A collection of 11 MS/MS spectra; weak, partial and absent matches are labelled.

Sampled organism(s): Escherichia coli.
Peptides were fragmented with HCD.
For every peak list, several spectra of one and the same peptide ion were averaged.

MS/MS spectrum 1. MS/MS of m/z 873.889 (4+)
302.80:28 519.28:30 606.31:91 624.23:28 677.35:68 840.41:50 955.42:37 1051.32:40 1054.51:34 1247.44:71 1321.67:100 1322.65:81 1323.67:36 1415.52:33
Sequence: EDGDYHNWTGC[+57.0215]GNTLNLSHPAVVDYASAC[+57.0215]LR
Est. probability: 60%
Other contenders: none
Marked peaks: 519.28: y4, 606.31: y5, 677.35: y6, 840.41: y7, 1054.51: y9, 1321.67: y12, 1322.65: y12 M+1, 1323.67: y12 M+2

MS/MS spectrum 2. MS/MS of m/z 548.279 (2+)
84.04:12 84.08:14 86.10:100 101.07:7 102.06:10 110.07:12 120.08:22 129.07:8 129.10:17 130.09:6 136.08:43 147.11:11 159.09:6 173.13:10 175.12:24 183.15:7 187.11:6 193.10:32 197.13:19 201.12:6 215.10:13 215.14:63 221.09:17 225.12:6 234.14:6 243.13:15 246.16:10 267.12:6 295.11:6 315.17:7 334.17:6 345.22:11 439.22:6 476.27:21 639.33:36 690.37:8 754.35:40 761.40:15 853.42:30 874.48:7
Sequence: EIVDYMVAR
Est. probability: 99%
Other contenders: none
Marked peaks: 175.12: y1, 246.16: y2, 345.22: y3, 476.27: y4, 639.33: y5, 754.35: y6, 853.42: y7, 243.13: b2, 225.12: b2-H2O, 439.22: b4-H2O, 102.06: a1, 215.14: a2, 187.11: internal-VD-CO, 215.10: internal-VD, 267.12: internal-YM-CO, 295.11: internal-YM, 84.04: E-H2O immonium, 86.10: L/I immonium, 136.08: Y immonium

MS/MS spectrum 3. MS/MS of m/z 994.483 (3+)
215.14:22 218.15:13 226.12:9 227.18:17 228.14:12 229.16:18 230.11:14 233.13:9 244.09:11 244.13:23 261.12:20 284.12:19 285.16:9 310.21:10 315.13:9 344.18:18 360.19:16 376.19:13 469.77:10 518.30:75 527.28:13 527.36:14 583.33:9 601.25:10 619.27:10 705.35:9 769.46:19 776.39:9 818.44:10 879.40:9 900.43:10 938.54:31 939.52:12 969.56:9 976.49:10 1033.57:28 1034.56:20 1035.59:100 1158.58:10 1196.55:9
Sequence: EGQPGEWMSLVGLNADDFPPANEPVIAK
Est. probability: 60%
Other contenders: none
Marked peaks: 218.15: y2, 527.36: y5, 938.54: y9, 469.77: y9²⁺, 1035.59: y10, 518.30: y10²⁺, 315.13: b3, 1196.55: b11-H2O, 284.12: internal-PGE, 285.16: internal-GLN, 310.21: internal-PVI, 601.25: internal-PGEWM

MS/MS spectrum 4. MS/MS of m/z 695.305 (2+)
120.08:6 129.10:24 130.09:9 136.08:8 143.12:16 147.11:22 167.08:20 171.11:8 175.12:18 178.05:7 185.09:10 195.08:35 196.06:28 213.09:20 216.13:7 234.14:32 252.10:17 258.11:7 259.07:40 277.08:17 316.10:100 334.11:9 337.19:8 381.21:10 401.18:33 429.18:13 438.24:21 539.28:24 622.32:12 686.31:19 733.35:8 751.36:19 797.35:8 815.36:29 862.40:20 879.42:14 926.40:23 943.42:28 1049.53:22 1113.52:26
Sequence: EM[+15.9949]GLQEM[+15.9949]TGFSK
Est. probability: 99%
Other contenders: none
Marked peaks: 147.11: y1, 234.14: y2, 381.21: y3, 438.24: y4, 539.28: y5, 686.31: y6, 815.36: y7, 943.42: y8, 1113.52: y10, 277.08: b2, 334.11: b3, 129.10: y1-H2O, 130.09: y1-NH3, 216.13: y2-H2O, 622.32: y6-CH4SO, 751.36: y7-CH4SO, 797.35: y7-H2O, 879.42: y8-CH4SO, 926.40: y8-NH3, 1049.53: y10-CH4SO, 213.09: b2-CH4SO, 259.07: b2-H2O, 316.10: b3-H2O, 429.18: b4-H2O, 143.12: internal-GL-CO, 171.11: internal-GL, 258.11: internal-QE, 120.08: F immonium

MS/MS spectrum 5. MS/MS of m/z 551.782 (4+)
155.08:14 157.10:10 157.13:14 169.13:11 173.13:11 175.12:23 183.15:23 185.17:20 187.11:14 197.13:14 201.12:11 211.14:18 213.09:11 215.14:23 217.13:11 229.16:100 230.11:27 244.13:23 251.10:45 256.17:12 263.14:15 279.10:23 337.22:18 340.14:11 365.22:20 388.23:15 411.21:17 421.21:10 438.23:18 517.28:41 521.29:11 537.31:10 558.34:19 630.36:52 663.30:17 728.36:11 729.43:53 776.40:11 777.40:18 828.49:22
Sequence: DYLDGVDVAEGELVVLENVR
Est. probability: 90%
Other contenders: none
Marked peaks: 175.12: y1, 388.23: y3, 517.28: y4, 630.36: y5, 729.43: y6, 365.22: y6²⁺, 828.49: y7, 279.10: b2, 663.30: b6, 251.10: a2

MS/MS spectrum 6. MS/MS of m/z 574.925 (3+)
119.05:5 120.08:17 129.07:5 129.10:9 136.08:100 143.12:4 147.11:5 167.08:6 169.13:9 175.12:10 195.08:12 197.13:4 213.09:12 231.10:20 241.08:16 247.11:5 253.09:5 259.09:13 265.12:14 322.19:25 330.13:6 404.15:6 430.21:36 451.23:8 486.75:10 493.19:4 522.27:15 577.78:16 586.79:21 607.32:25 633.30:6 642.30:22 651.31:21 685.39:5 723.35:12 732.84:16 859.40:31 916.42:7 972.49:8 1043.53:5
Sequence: EEYEEALHDGVEFR
Est. probability: 99%
Other contenders: none
Marked peaks: 175.12: y1, 322.19: y2, 451.23: y3, 607.32: y5, 859.40: y7, 430.21: y7²⁺, 972.49: y8, 486.75: y8²⁺, 1043.53: y9, 522.27: y9²⁺, 586.79: y10²⁺, 651.31: y11²⁺, 732.84: y12²⁺, 259.09: b2, 577.78: y10-H2O²⁺, 642.30: y11-H2O²⁺, 241.08: b2-H2O, 404.15: b3-H2O, 231.10: a2, 253.09: internal-HD, 330.13: internal-EEA, 493.19: internal-YEEA, 120.08: F immonium, 136.08: Y immonium

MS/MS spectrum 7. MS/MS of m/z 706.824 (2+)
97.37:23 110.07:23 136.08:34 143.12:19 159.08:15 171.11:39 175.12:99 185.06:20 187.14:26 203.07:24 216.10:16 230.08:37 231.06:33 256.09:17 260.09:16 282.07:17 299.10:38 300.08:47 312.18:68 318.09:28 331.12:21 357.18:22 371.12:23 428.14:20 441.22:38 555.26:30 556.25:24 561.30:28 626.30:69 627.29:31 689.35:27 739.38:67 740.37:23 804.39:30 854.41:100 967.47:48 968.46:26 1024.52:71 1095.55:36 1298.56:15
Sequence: DN[+0.9840]SAGLDLANEHR
Est. probability: 99%
Other contenders: none
Marked peaks: 175.12: y1, 312.18: y2, 441.22: y3, 555.26: y4, 626.30: y5, 739.38: y6, 854.41: y7, 1024.52: y9, 1095.55: y10, 231.06: b2, 318.09: b3, 300.08: b3-H2O, 371.12: b4-H2O, 428.14: b5-H2O, 203.07: a2, 143.12: internal-GL-CO, 159.08: internal-SA, 171.11: internal-GL, 216.10: internal-SAG, 331.12: internal-N[+0.9840]SAG, 357.18: internal-AGLD, 110.07: H immonium, 740.37: y6 M+1

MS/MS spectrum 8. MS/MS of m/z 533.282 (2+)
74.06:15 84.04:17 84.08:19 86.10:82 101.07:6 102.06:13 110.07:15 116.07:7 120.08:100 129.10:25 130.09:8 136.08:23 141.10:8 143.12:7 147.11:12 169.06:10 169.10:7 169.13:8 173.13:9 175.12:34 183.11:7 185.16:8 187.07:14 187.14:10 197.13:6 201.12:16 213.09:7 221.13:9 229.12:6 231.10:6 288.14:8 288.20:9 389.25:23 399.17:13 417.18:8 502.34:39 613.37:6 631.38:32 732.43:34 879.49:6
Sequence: EGFTELTLR
Est. probability: 99%
Other contenders: none
Marked peaks: 175.12: y1, 288.20: y2, 389.25: y3, 502.34: y4, 631.38: y5, 732.43: y6, 879.49: y7, 187.07: b2, 613.37: y5-H2O, 169.06: b2-H2O, 417.18: b4-H2O, 102.06: a1, 213.09: internal-TE-H2O, 231.10: internal-TE, 74.06: T immonium, 84.04: E-H2O immonium, 86.10: L/I immonium, 120.08: F immonium

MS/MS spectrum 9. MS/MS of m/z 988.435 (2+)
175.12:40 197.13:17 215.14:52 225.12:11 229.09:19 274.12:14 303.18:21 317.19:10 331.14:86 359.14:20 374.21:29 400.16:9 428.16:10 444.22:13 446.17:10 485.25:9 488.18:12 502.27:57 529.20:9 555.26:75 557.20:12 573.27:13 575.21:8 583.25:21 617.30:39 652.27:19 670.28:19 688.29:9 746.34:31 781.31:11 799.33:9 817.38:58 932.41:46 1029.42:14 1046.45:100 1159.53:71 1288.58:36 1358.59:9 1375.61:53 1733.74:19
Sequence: E[-18.0106]IGN[+0.9840]GFSELNDAEDQAQR
Est. probability: 99%
Other contenders: none
Marked peaks: 175.12: y1, 303.18: y2, 374.21: y3, 502.27: y4, 617.30: y5, 746.34: y6, 817.38: y7, 932.41: y8, 1046.45: y9, 1288.58: y11, 1375.61: y12, 225.12: b2, 688.29: b7, 485.25: y4-NH3, 1029.42: y9-NH3, 1358.59: y12-NH3, 1733.74: y16-H2O, 583.25: b6-H2O, 670.28: b7-H2O, 799.33: b8-H2O, 197.13: a2

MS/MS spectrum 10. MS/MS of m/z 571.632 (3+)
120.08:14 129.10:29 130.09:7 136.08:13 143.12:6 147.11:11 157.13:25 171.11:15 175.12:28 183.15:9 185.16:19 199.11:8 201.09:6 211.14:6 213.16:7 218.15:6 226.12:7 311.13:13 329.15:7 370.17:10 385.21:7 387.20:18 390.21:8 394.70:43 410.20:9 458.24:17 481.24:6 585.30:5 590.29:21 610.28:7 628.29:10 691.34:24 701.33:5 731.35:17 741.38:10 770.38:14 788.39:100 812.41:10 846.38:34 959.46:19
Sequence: EAQVAELAIPTAESQR
Est. probability: 99%
Other contenders: none
Marked peaks: 175.12: y1, 390.21: y3, 590.29: y5, 691.34: y6, 788.39: y7, 394.70: y7²⁺, 201.09: b2, 329.15: b3, 628.29: b6, 741.38: b7, 812.41: b8, 770.38: y7-H2O, 311.13: b3-H2O, 410.20: b4-H2O, 481.24: b5-H2O, 610.28: b6-H2O, 143.12: internal-VA-CO, 171.11: internal-VA, 183.15: internal-IP-CO, 199.11: internal-PT, 211.14: internal-IP, 385.21: internal-AELA

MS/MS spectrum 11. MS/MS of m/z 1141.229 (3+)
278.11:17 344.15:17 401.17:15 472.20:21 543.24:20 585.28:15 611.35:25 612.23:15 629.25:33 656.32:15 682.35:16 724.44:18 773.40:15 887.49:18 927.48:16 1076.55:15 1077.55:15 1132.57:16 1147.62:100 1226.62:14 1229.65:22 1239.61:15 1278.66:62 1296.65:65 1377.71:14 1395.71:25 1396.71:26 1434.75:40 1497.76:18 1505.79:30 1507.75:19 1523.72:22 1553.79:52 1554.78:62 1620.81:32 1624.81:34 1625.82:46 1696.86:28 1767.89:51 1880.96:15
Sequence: DVNDNAQTLANLSNALFDAGVMPYYLHVLDK
Est. probability: 90%
Other contenders: none
Marked peaks: 611.35: y5, 724.44: y6, 887.49: y7, 1147.62: y9, 1278.66: y10, 1377.71: y11, 1434.75: y12, 1505.79: y13, 1620.81: y14, 1767.89: y15, 1880.96: y16, 629.25: b6, 612.23: b6-NH3, 1523.72: b15-H2O, 773.40: internal-PYYLHV